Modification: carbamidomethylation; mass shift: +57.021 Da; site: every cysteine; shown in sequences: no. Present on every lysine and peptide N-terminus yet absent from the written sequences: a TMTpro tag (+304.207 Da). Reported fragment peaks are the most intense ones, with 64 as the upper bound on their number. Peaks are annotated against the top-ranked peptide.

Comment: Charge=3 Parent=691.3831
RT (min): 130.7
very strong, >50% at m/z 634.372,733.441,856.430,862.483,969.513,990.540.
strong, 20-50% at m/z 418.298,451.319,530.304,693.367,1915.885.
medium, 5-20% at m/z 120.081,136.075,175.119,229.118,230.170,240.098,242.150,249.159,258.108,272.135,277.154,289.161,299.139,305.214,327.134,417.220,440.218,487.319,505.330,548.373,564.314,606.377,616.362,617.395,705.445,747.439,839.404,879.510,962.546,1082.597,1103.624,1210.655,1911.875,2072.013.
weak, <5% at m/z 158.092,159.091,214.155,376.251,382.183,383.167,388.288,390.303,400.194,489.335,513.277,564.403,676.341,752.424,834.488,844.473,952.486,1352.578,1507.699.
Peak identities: 136.075: immonium Y; 158.092: y1-NH3+; 175.119: y1+; 214.155: int QL-CO; 229.118: int EV; 240.098: int EQ-H2O; 242.150: int QL; 249.159: int LY-CO; 258.108: int EQ; 272.135: y2-NH3+; 277.154: int LY; 289.161: y2+; 299.139: int YY-CO; 305.214: cleaved tag; 327.134: int YY; 390.303: a1+; 400.194: y3-NH3+; 417.220: y3+; 418.298: b1+; 440.218: int LYY; 487.319: b2-H2O+; 505.330: b2+; 513.277: y4-NH3+; 530.304: y4+; 606.377: a3+; 616.362: b3-H2O+; 634.372: b3+; 676.341: y5-NH3+; 693.367: y5+; 705.445: a4+; 733.441: b4+; 834.488: a5+; 839.404: y6-NH3+; 844.473: b5-H2O+; 856.430: y6+; 862.483: b5+; 952.486: y7-NH3+; 962.546: a6+; 969.513: y7+; 990.540: b6+; 1082.597: y8+; 1103.624: b7+; 1210.655: y9+
Candidate sequences:
* LSEVEQLLYYLQNR (prob. 99%)
PTMs: only the fixed ones; Calculated mass: 2071.1274 Da; Precursor error: +0.0 ppm; Share of listed intensity explained: 84%; Bond coverage: 13 of 13; Measured neutral mass: 2071.127 Da

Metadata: Biological source: Mus musculus. Sample conditions: material: chondrocytes; extract: total protein (unenriched); fraction: 03. Proteolysis: trypsin. MS instrument: Orbitrap Fusion Lumos.